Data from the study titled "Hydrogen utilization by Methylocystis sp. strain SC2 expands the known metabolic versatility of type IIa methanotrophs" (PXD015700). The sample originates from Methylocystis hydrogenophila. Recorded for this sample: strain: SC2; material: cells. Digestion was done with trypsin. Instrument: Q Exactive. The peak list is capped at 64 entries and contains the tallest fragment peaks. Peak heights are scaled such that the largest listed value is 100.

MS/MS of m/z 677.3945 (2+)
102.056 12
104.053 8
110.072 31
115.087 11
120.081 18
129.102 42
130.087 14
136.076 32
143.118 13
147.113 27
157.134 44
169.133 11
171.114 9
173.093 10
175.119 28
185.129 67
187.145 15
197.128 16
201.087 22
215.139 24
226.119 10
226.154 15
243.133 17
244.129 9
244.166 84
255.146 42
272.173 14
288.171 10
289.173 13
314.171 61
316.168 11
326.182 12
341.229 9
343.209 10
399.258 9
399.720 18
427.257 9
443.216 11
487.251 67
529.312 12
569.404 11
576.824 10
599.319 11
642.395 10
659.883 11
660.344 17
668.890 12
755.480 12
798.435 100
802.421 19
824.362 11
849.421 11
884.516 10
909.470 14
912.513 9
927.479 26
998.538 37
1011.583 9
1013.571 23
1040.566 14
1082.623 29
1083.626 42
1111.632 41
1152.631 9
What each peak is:
185.129,b2
157.134,a2
255.146,y2-NH3
1082.623,b10
175.119,y1
1013.571,y9
272.173,y2
326.182,y3-NH3
529.312,y5
102.056,immonium E
755.480,y7
668.890,precursor-NH3++
599.319,b5
884.516,y8
343.209,y3
642.395,y6
576.824,y10-NH3++
1152.631,y10-NH3
912.513,b8
1011.583,b9
341.229,b3
Proposed peptides:
* ALREELLSVAPR - 99%
Modified residues: none
Monoisotopic mass: 1352.7776 Da
Mass error: -2.3 ppm
Explained intensity: 28%
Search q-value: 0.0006
Source protein: Adenylosuccinate synthetase (purA, A0ABX6EM86)
Location: 185-196